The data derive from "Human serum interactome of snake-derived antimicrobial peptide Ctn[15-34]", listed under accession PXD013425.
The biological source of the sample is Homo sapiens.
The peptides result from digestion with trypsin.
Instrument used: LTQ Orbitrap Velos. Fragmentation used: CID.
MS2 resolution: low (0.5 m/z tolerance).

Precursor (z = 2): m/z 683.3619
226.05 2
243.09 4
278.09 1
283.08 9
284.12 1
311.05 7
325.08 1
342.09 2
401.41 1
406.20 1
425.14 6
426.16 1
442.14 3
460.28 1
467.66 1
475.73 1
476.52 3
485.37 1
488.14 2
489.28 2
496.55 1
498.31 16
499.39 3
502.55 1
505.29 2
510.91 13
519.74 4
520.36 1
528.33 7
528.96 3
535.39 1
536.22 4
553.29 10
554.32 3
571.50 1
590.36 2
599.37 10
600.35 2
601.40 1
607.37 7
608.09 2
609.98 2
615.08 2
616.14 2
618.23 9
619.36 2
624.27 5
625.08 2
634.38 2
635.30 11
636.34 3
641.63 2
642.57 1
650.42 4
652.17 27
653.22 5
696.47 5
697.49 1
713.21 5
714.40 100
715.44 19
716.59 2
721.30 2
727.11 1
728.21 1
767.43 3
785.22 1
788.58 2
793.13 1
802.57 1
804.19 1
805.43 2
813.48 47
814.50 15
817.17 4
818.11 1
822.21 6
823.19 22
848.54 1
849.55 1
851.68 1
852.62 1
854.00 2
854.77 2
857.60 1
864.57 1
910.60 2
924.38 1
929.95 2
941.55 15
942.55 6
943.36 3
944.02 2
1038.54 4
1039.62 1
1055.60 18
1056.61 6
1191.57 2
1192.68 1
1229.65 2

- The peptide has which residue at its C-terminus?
  Arginine, i.e. R.

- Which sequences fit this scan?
  1) FYNQVS(+27.99)TPLLR	0.90

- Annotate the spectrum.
  498.31  y4
599.37  y5
714.40  y6
813.48  y7
941.55  y8
1055.60  y9
528.33  y9++
609.98  y10++
311.05  b2
425.14  b3
553.29  b4
652.17  b5
767.43  b6
696.47  y6-H2O
1038.54  y9-NH3
536.22  b4-NH3
634.38  b5-H2O
635.30  b5-NH3
283.08  a2
624.27  a5
426.16  b3 isotope
499.39  y4 isotope
554.32  b4 isotope
600.35  y5 isotope
636.34  b5-NH3 isotope
653.22  b5 isotope
697.49  y6-H2O isotope
715.44  y6 isotope
814.50  y7 isotope
942.55  y8 isotope
1039.62  y9-NH3 isotope
1056.61  y9 isotope